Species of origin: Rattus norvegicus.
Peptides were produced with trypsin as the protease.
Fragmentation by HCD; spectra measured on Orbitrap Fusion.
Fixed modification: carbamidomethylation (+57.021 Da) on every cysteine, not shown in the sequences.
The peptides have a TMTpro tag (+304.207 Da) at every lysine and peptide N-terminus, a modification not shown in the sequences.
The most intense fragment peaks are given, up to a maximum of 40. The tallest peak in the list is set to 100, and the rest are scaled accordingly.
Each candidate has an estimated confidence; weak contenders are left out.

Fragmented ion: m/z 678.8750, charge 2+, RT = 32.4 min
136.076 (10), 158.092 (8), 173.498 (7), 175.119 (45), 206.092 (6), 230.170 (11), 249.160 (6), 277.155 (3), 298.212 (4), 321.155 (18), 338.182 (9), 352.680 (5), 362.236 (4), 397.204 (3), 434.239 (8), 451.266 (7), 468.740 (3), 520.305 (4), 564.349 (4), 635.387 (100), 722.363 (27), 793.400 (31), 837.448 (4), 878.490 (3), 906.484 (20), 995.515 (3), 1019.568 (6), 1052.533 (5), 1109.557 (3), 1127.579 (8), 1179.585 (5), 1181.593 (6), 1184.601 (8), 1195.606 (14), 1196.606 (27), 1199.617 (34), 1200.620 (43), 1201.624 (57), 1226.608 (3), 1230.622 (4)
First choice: GGTSDALLYR (prob. 99%)
PTMs: only the fixed ones; Calculated monoisotopic mass: 1355.7370 Da; Intensity explained: 56%; Backbone bonds with an ion: 7 of 9; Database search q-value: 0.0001; Observed mass: 1355.735 Da
Peak labels:
136.076 10 imm. Y
158.092 8 y1-NH3
173.498 7 none
175.119 45 y1
206.092 6 none
230.170 11 none
249.160 6 int LY-CO
277.155 3 int LY
298.212 4 int ALL
321.155 18 y2-NH3
338.182 9 y2
352.680 5 none
362.236 4 b1
397.204 3 none
434.239 8 y3-NH3
451.266 7 y3
468.740 3 none
520.305 4 b3
564.349 4 y4
635.387 100 y5
722.363 27 b5
793.400 31 b6
837.448 4 y7
878.490 3 a7
906.484 20 b7
995.515 3 y9
1019.568 6 b8
1052.533 5 none
1109.557 3 none
1127.579 8 none
1179.585 5 none
1181.593 6 none
1184.601 8 none
1195.606 14 none
1196.606 27 none
1199.617 34 none
1200.620 43 none
1201.624 57 none
1226.608 3 none
1230.622 4 none